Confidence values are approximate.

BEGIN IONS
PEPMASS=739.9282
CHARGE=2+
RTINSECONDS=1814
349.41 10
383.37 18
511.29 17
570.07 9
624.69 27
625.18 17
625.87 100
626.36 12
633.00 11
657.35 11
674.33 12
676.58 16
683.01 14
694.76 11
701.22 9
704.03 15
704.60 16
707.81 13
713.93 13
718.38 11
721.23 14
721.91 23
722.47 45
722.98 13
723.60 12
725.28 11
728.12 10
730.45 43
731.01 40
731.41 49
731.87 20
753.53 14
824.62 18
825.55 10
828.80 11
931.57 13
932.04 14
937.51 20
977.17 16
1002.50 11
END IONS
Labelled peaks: prec-H2O 2+ = 731.41; y5 = 624.69; y8 = 937.51; y7 = 824.62; y3 = 383.37; y4 = 511.29; y6 = 753.53; y7 M+1 = 825.55
Proposed peptide: TAQLQLAEIKHAR, near certain, 99%
Mods: none
Formula: C64H111N21O19
Theoretical neutral mass: 1477.8365 Da
Error: +3.6 ppm
Intensity explained: 22%
Bonds covered: 6 of 12
Precursor neutral mass: 1477.842 Da
Order not fixed by the main ion series: T1-Q5, H11-R13

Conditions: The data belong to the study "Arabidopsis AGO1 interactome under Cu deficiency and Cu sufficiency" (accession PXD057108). Species of origin: Arabidopsis thaliana. Experimental condition: strain: Col-0; material: seedlings; time: 12 days growth; extract: Strep-Tactin affinity purification of TST-AGO1 complexes. Digestion enzyme: trypsin. The fragmentation method was CID, and the measurements were made on Orbitrap Fusion. Fragment m/z values are accurate only to about 0.5.